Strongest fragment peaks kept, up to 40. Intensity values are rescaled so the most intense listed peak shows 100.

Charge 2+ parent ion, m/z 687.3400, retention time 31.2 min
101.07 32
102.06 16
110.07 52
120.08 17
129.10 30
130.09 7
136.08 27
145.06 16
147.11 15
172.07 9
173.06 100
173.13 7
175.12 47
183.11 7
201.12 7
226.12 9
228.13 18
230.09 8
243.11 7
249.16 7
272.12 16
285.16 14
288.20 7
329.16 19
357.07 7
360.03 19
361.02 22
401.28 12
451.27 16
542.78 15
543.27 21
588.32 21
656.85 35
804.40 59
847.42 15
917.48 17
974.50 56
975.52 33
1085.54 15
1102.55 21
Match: [Carbamyl]-EVQGISEHYLR
How sure: 0.90
Other candidates: none in contention
Modified residues: carbamylation on the N-terminus; Monoisotopic mass: 1372.6735 Da; Explained intensity: 67%; Bonds covered: 9 of 10; Protein: 5'-3' exoribonuclease 1 (XRN1, Q8IZH2); Precursor neutral mass: 1372.665 Da
Peak assignments: 101.07 = Imm-Q | 102.06 = Imm-E | 110.07 = Imm-H | 136.08 = Imm-Y | 145.06 = a1 | 173.06 = b1 | 173.13 = internal IS-28 | 175.12 = y1 | 183.11 = internal IS-18 | 201.12 = internal IS | 228.13 = internal VQ | 272.12 = b2 | 285.16 = internal VQG | 288.20 = y2 | 451.27 = y3 | 542.78 = y9-18^2 | 543.27 = y9-17^2 | 588.32 = y4 | 804.40 = y6 | 917.48 = y7 | 974.50 = y8 | 1085.54 = y9-17

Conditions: Sample: Homo sapiens. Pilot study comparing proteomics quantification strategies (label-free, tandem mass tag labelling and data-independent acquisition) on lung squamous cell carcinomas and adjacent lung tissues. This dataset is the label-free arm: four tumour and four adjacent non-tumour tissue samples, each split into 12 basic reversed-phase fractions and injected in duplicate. Experimental condition: material: lung tissue; clinical group: lung squamous cell carcinoma tumor; method: label-free LC-MS/MS, Q Exactive, basic reversed-phase fractionation; fraction: bRPLC fraction 09. The proteins underwent trypsin digestion. Tandem mass spectra were obtained by HCD.